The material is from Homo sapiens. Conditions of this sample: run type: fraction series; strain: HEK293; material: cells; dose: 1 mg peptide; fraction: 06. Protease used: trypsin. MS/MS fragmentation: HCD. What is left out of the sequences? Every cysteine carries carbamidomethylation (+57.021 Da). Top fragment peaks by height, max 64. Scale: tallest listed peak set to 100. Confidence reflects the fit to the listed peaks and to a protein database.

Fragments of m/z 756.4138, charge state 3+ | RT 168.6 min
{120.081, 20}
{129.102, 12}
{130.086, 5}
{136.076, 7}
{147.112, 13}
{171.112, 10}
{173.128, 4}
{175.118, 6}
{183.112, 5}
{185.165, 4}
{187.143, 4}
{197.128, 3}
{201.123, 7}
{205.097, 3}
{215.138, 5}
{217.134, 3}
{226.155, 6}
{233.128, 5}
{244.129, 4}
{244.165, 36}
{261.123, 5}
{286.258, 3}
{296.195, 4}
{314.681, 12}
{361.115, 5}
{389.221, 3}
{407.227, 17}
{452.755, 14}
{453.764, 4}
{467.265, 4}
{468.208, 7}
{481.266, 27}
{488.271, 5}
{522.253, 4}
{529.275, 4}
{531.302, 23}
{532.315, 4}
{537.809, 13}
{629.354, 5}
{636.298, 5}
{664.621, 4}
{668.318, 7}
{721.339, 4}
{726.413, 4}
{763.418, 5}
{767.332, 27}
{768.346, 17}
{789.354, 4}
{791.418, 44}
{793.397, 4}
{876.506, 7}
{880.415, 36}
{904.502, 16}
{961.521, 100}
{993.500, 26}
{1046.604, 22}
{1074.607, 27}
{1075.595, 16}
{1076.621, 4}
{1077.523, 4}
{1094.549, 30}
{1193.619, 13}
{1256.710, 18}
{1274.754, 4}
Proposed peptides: {"ARGFVPYIGIVTILMNDYPK": "firm, 99%"}
Modifications: none | Chemical formula: C107H167N25O27S | Error: +0.5 ppm | Residues whose order the peaks leave open: A1-V5
Peak labels: 120.081 -> F immonium, 129.102 -> y1-H2O, 130.086 -> y1-NH3, 136.076 -> Y immonium, 147.112 -> y1, 171.112 -> internal IG, 173.128 -> internal VT-CO, 183.112 -> internal VT-H2O, 187.143 -> internal TI-CO, 197.128 -> internal VP, 201.123 -> internal VT, 205.097 -> internal GF, 215.138 -> internal TI, 226.155 -> y2-H2O, 233.128 -> internal PY-CO, 244.165 -> y2, 261.123 -> internal PY, 314.681 -> b6(2+), 361.115 -> internal MND, 407.227 -> y3, 452.755 -> b8(2+), 481.266 -> b9(2+), 522.253 -> y4, 531.302 -> b5, 537.809 -> b10(2+), 629.354 -> b12-NH3(2+), 636.298 -> y5, 763.418 -> a7, 767.332 -> y6, 791.418 -> b7, 876.506 -> a8, 880.415 -> y7, 904.502 -> b8, 961.521 -> b9, 993.500 -> y8, 1046.604 -> a10, 1074.607 -> b10, 1077.523 -> y9-NH3, 1094.549 -> y9, 1193.619 -> y10, 1256.710 -> b12-H2O